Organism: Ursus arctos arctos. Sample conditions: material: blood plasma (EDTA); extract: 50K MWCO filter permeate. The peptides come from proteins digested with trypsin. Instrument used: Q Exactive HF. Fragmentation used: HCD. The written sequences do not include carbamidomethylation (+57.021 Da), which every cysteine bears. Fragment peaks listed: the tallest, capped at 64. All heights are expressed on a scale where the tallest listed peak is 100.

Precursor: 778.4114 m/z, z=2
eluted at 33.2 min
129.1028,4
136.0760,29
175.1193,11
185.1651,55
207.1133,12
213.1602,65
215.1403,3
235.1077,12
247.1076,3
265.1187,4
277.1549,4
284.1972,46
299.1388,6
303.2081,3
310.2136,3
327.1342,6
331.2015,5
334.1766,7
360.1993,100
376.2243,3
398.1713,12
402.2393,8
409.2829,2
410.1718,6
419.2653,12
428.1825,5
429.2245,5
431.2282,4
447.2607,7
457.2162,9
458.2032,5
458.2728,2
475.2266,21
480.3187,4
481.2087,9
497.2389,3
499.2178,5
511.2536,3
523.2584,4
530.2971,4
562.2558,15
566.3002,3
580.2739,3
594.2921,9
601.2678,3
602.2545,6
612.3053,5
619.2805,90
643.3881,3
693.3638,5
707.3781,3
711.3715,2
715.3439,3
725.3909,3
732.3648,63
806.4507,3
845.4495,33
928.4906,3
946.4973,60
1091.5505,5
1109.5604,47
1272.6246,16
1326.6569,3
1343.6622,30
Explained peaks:
175.1193 → y(1)
360.1993 → y(3)
475.2266 → y(4)
562.2558 → y(5)
619.2805 → y(6)
732.3648 → y(7)
845.4495 → y(8)
946.4973 → y(9)
1109.5604 → y(10)
1272.6246 → y(11)
1343.6622 → y(12)
213.1602 → b(2)
284.1972 → b(3)
447.2607 → b(4)
711.3715 → b(6)
457.2162 → y(4)-H2O
458.2032 → y(4)-NH3
601.2678 → y(6)-H2O
602.2545 → y(6)-NH3
715.3439 → y(7)-NH3
928.4906 → y(9)-H2O
1091.5505 → y(10)-H2O
693.3638 → b(6)-H2O
806.4507 → b(7)-H2O
185.1651 → a(2)
419.2653 → a(4)
207.1133 → internal AY-CO
215.1403 → internal TL
235.1077 → internal AY
247.1076 → internal YT-H2O
265.1187 → internal YT
299.1388 → internal YY-CO
327.1342 → internal YY
334.1766 → internal VAY
398.1713 → internal AYY
410.1718 → internal YYT-H2O
428.1825 → internal YYT
497.2389 → internal VAYY
499.2178 → internal AYYT
136.0760 → Imm-Y
Ranking: {"LVAYYTLIGSN[+0.9840]GQR": "99%"}
Modifications: deamidation on N11
Elemental formula: C70H110N18O22
Theoretical neutral mass: 1554.8042 Da
Precursor error: +2.6 ppm
Intensity explained: 89%
Bond coverage: 11 of 13
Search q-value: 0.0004